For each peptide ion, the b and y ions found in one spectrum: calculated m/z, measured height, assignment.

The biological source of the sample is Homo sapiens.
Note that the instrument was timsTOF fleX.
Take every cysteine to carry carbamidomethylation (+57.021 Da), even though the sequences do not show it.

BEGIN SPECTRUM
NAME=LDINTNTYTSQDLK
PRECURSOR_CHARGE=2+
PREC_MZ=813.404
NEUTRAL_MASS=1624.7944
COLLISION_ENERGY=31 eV
#m/z	intensità	assegnazione
342.202	66	b3
375.224	58	y3
456.245	88	b4
503.282	72	y4
557.293	78	b5
671.336	74	b6
691.362	39	y6
772.384	24	b7
854.425	100	y7
1069.516	51	y9
1251.585	69	b11
1284.607	56	y11
END SPECTRUM

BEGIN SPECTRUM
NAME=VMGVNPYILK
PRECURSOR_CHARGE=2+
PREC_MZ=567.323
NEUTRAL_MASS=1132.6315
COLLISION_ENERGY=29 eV
#m/z	intensità	assegnazione
633.397	72	y5
747.440	100	y6
846.508	78	y7
903.530	100	y8
1034.570	90	y9
END SPECTRUM

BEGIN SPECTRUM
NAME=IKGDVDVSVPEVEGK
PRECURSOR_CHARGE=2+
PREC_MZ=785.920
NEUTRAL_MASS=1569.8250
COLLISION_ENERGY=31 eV
#m/z	intensità	assegnazione
333.177	53	y3
414.235	40	b4
513.303	31	b5
628.330	8	b6
658.341	100	y6
727.398	34	b7
757.409	17	y7
844.441	45	y8
913.499	34	b9
943.509	65	y9
1058.536	8	y10
1157.605	40	y11
1272.632	36	y12
END SPECTRUM

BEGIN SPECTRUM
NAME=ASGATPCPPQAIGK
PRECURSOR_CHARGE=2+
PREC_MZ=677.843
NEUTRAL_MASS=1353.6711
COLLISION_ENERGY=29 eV
#m/z	intensità	assegnazione
216.098	100	b3
388.183	85	b5
710.420	15	y7
967.430	65	b10
967.503	81	y9
1038.467	73	b11
1068.551	53	y10
1151.551	63	b12
END SPECTRUM

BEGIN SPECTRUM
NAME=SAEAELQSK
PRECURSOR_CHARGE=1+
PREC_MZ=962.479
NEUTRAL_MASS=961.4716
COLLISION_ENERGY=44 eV
#m/z	intensità	assegnazione
234.145	100	y2
362.203	94	y3
475.287	68	y4
488.199	87	b5
601.283	82	b6
604.330	72	y5
675.367	76	y6
729.341	53	b7
816.373	73	b8
END SPECTRUM

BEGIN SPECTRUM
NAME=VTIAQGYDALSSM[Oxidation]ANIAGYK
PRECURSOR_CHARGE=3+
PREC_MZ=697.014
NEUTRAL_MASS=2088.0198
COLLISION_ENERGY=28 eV
#m/z	intensità	assegnazione
310.176	47	y2
367.198	21	y3
529.253	100	y10²⁺
551.319	32	y5
665.362	70	y6
733.388	39	b7
736.399	7	y7
848.415	93	b8
852.898	39	y16²⁺
883.434	28	y8
888.417	57	y17²⁺
919.452	21	b9
970.466	43	y9
1057.498	12	y10
1170.582	25	y11
END SPECTRUM

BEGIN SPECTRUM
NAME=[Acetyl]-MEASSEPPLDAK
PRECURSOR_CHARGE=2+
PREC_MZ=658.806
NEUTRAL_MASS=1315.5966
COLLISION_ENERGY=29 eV
#m/z	intensità	assegnazione
461.170	29	b4
640.366	100	y6
769.409	14	y7
856.441	41	y8
943.473	54	y9
1014.510	34	y10
END SPECTRUM

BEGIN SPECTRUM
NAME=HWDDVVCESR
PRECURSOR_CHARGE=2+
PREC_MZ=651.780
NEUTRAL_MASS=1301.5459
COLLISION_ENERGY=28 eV
#m/z	intensità	assegnazione
324.146	52	b2
439.172	43	b3
551.224	67	y4
650.293	41	y5
653.268	100	b5
749.361	44	y6
864.388	97	y7
912.367	26	b7
979.415	60	y8
1041.409	52	b8
1165.494	9	y9
END SPECTRUM

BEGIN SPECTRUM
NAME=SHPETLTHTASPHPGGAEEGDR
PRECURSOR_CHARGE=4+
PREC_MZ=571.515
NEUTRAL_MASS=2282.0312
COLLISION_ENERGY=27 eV
#m/z	intensità	assegnazione
225.098	100	b2
444.196	52	y9²⁺
452.220	39	b8²⁺
552.241	41	b5
581.778	60	b11²⁺
640.287	48	y13²⁺
676.290	17	y6
690.811	59	y14²⁺
698.834	22	b13²⁺
733.311	36	y7
790.333	33	y8
887.385	74	y9
END SPECTRUM

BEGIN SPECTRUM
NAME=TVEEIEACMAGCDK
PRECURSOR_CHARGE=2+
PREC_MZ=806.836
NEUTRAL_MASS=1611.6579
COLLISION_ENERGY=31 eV
#m/z	intensità	assegnazione
330.166	40	b3
422.170	27	y3
459.209	65	b4
479.192	59	y4
550.229	100	y5
572.293	51	b5
681.269	47	y6
701.335	15	b6
772.372	24	b7
841.300	47	y7
912.337	28	y8
932.403	5	b8
1041.380	46	y9
1063.443	28	b9
1134.481	27	b10
1154.464	32	y10
1191.502	29	b11
1283.506	51	y11
1412.549	18	y12
END SPECTRUM